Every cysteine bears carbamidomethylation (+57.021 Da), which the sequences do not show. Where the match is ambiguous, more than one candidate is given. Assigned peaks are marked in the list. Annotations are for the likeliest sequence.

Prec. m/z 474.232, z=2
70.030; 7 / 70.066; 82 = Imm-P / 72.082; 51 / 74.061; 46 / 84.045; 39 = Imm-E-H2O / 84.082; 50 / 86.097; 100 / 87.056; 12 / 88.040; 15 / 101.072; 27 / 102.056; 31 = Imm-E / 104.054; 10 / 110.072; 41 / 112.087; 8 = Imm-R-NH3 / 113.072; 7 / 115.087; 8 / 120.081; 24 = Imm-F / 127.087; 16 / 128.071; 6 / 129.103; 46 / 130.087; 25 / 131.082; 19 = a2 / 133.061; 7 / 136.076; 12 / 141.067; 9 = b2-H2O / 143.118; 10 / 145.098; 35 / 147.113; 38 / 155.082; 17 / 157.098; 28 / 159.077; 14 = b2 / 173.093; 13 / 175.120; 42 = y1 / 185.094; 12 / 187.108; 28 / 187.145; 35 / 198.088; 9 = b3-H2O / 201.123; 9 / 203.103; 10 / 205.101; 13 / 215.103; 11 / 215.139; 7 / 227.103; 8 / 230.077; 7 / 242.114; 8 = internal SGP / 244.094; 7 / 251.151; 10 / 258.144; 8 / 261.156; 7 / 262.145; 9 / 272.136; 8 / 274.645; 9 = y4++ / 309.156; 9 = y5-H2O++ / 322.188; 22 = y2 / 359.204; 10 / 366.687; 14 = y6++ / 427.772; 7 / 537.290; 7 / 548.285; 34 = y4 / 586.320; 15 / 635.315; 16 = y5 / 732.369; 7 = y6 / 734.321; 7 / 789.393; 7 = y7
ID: ASGPSPEFR
Confidence: 0.99
Modifications: none
Calculated monoisotopic mass: 946.4508 Da
Matched intensity: 32%
Cleavages seen: 6 of 8
Source protein: Zinc finger protein 275 (ZNF275, Q9NSD4)
Position in protein: 72-80
Measured neutral mass: 946.449 Da
Residues the ladder does not order: A1-S2, P6-E7

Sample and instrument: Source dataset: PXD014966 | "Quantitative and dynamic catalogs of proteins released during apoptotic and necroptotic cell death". The origin of the sample is Homo sapiens. Sample conditions: time: 7 h; method: label-free. Proteins were cut into peptides with trypsin. Method used for fragmentation: HCD.